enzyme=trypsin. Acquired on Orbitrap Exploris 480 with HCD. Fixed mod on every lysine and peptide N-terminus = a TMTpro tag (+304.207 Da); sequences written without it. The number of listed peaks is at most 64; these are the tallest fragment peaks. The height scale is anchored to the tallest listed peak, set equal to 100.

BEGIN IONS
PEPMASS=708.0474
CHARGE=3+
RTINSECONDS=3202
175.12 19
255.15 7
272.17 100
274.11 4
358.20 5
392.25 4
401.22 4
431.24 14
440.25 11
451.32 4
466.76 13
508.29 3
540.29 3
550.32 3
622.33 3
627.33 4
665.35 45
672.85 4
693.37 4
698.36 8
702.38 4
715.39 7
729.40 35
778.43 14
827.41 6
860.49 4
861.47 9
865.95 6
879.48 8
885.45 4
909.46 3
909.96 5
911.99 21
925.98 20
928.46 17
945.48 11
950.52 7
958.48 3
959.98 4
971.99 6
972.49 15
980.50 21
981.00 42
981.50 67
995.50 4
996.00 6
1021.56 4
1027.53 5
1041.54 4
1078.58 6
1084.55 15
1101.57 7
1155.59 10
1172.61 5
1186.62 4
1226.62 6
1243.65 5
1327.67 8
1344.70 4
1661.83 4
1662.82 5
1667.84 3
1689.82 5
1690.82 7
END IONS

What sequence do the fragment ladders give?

The uncharged mass of the precursor at m/z 708.0474 (3+) is 2121.120 Da.

y ladder, read from the C-terminal end, beginning with water plus a proton (19.018):
y1 175.12: +156.10 = R
y2 272.17: +97.05 = P
y3 401.22: +129.05 = E
y? 715.39: +314.17 = a stretch of undetermined residues
y? 945.48: +230.09 = a gap that fits E + T, or M + V (order open)
y? 1101.57: +156.09 = a gap that fits R, or G + V (order open)
y? 1172.61: +71.04 = A
y? 1243.65: +71.04 = A
y? 1344.70: +101.05 = T
Delta (MH+ - last y): 777.43 = a stretch of undetermined residues

b ions, from the N-terminus, starting at a proton (1.007):
b1 392.25: +391.24 = S with the terminal +304.21
b3 550.32: +158.07 = a gap that fits A + S, or G + T (order open)
b4 665.35: +115.03 = D
b5 778.43: +113.08 = L/I
b6 879.48: +101.05 = T
b7 950.52: +71.04 = A
b8 1021.56: +71.04 = A
b9 1078.58: +57.02 = G

b 1078.58 plus y 945.48 differs from the neutral mass plus two protons by 99.07 = V

These steps get as far as S(158.07 Da)DLTAAGV(230.09 Da)(314.17 Da)EPR, leaving the gaps open. L = Leu or Ile.

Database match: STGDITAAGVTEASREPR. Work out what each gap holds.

TG accounts for the 158.07 gap (calc. 158.069).
TE accounts for the 230.09 gap (calc. 230.090).
ASR accounts for the 314.17 gap (calc. 314.170).
The whole peptide comes to 2121.099 Da, against 2121.120 measured.

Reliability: confident
Peaks accounted for: y1 = 175.12, y2-NH3 = 255.15, y2 = 272.17, int TGD = 274.11, y6++ = 358.20, b1 = 392.25, y3 = 401.22, y4-NH3 = 540.29, b3 = 550.32, y12++ = 622.33, y5-NH3 = 627.33, b4 = 665.35, y13++ = 672.85, y6-NH3 = 698.36, p-NH3+++ = 702.38, y6 = 715.39, y14++ = 729.40, b5 = 778.43, y7-NH3 = 827.41, b15++ = 861.47, y17++ = 865.95, b6 = 879.48, b16++ = 925.98, y8-NH3 = 928.46, y8 = 945.48, b7 = 950.52, b8 = 1021.56, y9-NH3 = 1027.53, b9 = 1078.58, y10-NH3 = 1084.55, y10 = 1101.57, y11-NH3 = 1155.59, y11 = 1172.61, y12-NH3 = 1226.62, y12 = 1243.65, y13-NH3 = 1327.67, y13 = 1344.70